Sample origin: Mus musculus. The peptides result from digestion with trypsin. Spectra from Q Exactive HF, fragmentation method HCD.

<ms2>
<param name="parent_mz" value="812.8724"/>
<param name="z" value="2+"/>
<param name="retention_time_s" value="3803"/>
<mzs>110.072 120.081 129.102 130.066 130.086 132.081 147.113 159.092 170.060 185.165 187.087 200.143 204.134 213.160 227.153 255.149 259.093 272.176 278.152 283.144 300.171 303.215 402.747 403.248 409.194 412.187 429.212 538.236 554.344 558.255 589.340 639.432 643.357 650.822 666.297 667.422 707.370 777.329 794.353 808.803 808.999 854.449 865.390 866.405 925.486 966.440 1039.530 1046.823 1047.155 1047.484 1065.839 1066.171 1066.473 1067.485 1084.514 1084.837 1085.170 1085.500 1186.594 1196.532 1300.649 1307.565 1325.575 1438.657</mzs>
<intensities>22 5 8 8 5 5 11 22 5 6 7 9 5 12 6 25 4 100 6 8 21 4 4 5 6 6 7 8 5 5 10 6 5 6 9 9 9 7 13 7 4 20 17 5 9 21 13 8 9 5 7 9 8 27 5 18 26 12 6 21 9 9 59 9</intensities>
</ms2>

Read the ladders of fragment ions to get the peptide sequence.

Precursor record: m/z 812.8724 | charge 2+ | neutral mass 1623.730 Da.

For the y series, read from the C-terminus and start from water plus a proton (19.018):
y1 147.113: +128.095 = K
y2 278.152: +131.039 = M
y3 409.194: +131.042 = M
y4 538.236: +129.042 = E
y5 666.297: +128.061 = Q
y6 794.353: +128.056 = Q
y7 865.390: +71.037 = A
y8 966.440: +101.050 = T
y9 1067.485: +101.045 = T
y10 1196.532: +129.047 = E
y11 1325.575: +129.043 = E
y12 1438.657: +113.082 = L/I
Subtract the last y ion from the whole peptide (MH+): 186.08 = W

b fragments, read from the N-terminus, starting with one proton (1.007):
b2 300.171: +299.164 = perhaps L/I + W (order unknown)
b3 429.212: +129.041 = E
b4 558.255: +129.043 = E

We match the spectrum to WIEETTAQQEMMK, calculated mass 1623.727 Da. Caveat: nothing in these steps tells L from I.

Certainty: firm
Annotation: 147.113 is y_1, 278.152 is y_2, 409.194 is y_3, 538.236 is y_4, 666.297 is y_5, 794.353 is y_6, 865.390 is y_7, 966.440 is y_8, 1067.485 is y_9, 1196.532 is y_10, 1325.575 is y_11, 1438.657 is y_12, 300.171 is b_2, 429.212 is b_3, 558.255 is b_4, 129.102 is y_1-18, 130.086 is y_1-17, 777.329 is y_6-17, 1307.565 is y_11-18, 272.176 is a_2, 259.093 is internal EE, 159.092 is imm. W